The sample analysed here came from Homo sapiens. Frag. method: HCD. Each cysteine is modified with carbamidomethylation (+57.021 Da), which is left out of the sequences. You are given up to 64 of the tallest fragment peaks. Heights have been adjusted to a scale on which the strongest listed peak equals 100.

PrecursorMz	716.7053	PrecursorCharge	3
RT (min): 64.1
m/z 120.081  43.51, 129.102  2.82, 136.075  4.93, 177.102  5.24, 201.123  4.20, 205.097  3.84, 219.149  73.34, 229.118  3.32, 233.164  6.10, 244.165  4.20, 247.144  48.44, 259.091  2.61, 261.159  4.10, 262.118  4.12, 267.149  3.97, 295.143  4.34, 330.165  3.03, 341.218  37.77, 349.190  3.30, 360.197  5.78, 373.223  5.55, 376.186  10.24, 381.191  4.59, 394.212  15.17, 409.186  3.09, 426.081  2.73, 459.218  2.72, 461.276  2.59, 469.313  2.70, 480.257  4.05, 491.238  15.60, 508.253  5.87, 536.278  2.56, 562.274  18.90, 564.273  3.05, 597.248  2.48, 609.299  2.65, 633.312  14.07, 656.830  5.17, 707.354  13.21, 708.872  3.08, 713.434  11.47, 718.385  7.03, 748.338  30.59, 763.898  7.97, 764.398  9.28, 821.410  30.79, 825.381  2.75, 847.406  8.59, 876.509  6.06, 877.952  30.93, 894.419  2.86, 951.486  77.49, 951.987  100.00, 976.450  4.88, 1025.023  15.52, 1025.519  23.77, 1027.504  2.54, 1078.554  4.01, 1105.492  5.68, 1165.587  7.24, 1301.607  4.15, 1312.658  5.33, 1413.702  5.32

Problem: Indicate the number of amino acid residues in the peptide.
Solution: A total of 18 residues.

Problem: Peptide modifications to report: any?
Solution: No modification to report.

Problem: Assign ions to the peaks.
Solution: 244.165 = y2, 341.218 = y3, 469.313 = y4, 713.434 = y6, 1078.554 = y9, 1165.587 = y10, 1312.658 = y11, 656.830 = y11^2, 1413.702 = y12, 707.354 = y12^2, 763.898 = y13^2, 821.410 = y14^2, 877.952 = y15^2, 951.486 = y16^2, 1025.023 = y17^2, 247.144 = b2, 394.212 = b3, 129.102 = y1-18, 219.149 = a2, 201.123 = internal LD-28, 229.118 = internal LD, 233.164 = internal FL-28, 261.159 = internal FL, 267.149 = internal FF-28, 295.143 = internal FF, 330.165 = internal DIT, 373.223 = internal PFK, 376.186 = internal FLD, 120.081 = F immonium, 136.075 = Y immonium, 764.398 = y13^2+i, 951.987 = y16^2+i, 1025.519 = y17^2+i

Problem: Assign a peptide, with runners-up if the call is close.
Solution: {"VFFLDITFSSDYPFKPPK": 0.99}